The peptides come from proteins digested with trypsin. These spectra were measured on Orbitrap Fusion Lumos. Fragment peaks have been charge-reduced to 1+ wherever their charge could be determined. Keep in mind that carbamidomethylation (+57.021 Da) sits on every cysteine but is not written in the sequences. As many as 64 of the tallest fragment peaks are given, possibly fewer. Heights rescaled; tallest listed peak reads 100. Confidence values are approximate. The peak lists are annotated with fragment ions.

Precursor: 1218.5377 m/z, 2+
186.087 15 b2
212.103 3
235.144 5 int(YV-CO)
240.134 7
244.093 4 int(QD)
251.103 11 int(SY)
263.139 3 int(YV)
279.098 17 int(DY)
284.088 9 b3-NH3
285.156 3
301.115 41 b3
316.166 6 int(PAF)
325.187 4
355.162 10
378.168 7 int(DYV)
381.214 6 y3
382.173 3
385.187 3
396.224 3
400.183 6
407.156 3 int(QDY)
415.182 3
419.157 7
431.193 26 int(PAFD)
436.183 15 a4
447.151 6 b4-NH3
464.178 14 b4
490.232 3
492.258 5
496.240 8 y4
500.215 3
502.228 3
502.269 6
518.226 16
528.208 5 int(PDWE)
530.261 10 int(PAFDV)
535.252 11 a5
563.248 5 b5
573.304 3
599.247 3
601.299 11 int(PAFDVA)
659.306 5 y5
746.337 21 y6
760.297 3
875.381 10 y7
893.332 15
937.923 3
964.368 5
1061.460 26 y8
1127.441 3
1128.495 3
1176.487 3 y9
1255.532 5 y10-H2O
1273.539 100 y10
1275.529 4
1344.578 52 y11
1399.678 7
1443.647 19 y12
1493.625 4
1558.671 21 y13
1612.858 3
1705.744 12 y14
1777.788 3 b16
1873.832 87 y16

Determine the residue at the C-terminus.
Lysine (K)

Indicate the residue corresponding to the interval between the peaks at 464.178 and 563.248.
The step is 99.070; valine (V) has residue mass 99.068 and matches it.

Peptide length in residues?
21 residues in total.

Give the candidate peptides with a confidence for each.
GQDYVPAFDVAPDWESYDYAK
Match confidence: near certain

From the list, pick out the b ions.
b2, b3, b4, b5 and b16.

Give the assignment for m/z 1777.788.
The ion at m/z 1777.788 is b16, corresponding to the first 16 residues (GQDYVPAFDVAPDWES), charge 1+.

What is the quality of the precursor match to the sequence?
Computed m/z 1218.5370, giving +0.6 ppm error.